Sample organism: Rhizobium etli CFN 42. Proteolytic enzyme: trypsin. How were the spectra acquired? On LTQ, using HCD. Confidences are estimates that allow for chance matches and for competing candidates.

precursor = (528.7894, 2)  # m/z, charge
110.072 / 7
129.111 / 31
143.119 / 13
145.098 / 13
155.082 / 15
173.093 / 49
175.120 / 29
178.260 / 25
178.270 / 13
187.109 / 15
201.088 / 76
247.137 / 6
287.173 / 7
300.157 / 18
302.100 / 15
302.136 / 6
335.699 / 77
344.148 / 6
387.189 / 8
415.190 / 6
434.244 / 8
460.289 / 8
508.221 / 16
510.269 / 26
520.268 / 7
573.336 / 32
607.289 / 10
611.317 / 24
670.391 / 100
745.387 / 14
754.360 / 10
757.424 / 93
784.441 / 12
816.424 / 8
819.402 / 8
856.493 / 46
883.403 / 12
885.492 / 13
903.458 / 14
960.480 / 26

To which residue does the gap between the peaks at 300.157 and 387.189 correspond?
The gap is 87.032, which matches serine (S), residue mass 87.032.

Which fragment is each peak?
175.120 (y_1 +R), 573.336 (y_5), 287.173 (y_5^2+), 670.391 (y_6 +P), 335.699 (y_6^2+), 757.424 (y_7 +S), 856.493 (y_8 +V), 201.088 (b_2 +AE), 300.157 (b_3 +V), 387.189 (b_4 +S), 173.093 (a_2), 187.109 (int(VS))

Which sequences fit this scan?
- AEVSPPTVTR, secure, 99%

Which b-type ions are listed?
b2, b3 and b4.

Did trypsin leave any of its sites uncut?
No missed cleavages.